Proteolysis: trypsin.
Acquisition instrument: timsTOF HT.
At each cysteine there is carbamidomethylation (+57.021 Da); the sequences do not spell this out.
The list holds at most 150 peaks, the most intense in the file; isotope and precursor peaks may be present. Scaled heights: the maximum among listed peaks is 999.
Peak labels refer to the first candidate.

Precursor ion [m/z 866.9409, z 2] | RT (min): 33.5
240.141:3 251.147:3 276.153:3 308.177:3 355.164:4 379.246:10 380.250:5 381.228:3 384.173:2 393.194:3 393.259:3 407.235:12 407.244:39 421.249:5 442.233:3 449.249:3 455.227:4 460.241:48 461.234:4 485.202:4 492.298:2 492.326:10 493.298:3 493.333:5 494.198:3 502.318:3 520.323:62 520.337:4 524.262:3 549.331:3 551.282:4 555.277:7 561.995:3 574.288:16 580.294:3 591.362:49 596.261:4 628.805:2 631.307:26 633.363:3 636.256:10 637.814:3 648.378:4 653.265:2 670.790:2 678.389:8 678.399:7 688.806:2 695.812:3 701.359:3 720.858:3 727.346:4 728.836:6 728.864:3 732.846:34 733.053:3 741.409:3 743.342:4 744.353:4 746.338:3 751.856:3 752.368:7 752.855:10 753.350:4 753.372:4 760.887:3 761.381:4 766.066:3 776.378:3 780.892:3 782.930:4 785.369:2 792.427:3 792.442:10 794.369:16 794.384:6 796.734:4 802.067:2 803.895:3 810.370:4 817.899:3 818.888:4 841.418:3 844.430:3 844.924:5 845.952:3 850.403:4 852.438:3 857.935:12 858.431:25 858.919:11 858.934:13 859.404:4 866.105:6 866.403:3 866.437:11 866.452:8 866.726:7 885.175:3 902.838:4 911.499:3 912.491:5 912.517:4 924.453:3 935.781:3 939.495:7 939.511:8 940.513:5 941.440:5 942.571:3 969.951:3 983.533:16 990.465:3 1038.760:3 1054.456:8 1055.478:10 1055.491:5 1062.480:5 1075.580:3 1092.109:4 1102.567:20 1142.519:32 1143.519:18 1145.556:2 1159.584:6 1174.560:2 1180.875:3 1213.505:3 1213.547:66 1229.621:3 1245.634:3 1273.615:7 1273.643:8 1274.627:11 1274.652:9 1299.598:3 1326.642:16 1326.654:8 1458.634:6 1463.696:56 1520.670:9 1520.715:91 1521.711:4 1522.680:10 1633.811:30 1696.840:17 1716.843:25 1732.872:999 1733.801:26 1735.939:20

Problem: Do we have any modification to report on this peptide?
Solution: Negative.

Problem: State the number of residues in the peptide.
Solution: 16 amino acid residues.

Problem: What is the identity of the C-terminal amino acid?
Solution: K = lysine.

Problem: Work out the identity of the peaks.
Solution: y2 276.153; y4 460.241; y5 574.288; y6 631.307; y7 794.369; y8 941.440; y9 1055.478; y10 1142.519; y11 1213.547; y12 1326.642; y13 1463.696; y14 1520.715; y15 1633.811; b4 407.244; b5 520.323; b6 591.362; b7 678.399; b8 792.442; b9 939.511; b10 1102.567; b11 1159.584; b11++ 580.294; b12 1273.643; y4-H2O 442.233; y14-H2O++ 751.856; b5-H2O 502.318; b12-NH3++ 628.805; b14-NH3++ 720.858; b15-NH3++ 785.369; a4 379.246; a12 1245.634; parent-H2O++ 857.935; parent-NH3++ 858.431; parent 1732.872; a4 iso1 380.250; parent-NH3++ iso1 858.934; b9 iso1 940.513; y10 iso1 1143.519; b12 iso1 1274.652; y14 iso1 1521.711

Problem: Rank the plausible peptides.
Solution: {"VLGHLASNFYGNPSEK": 0.99}

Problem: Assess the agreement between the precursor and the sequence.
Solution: Theoretical m/z 866.9363; mass error +5.3 ppm.

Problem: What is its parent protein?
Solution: UDP-N-acetylmuramoyl-L-alanyl-D-glutamate--2,6-diaminopimelate ligase (murE, A0A3M7TEN1), residues 88 to 103.

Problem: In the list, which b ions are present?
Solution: b4, b5, b6, b7, b8, b9, b10, b11 and b12.

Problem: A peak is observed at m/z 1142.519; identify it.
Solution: Ion y10 is the peak at m/z 1142.519: the last 10 residues (SNFYGNPSEK), charge 1+.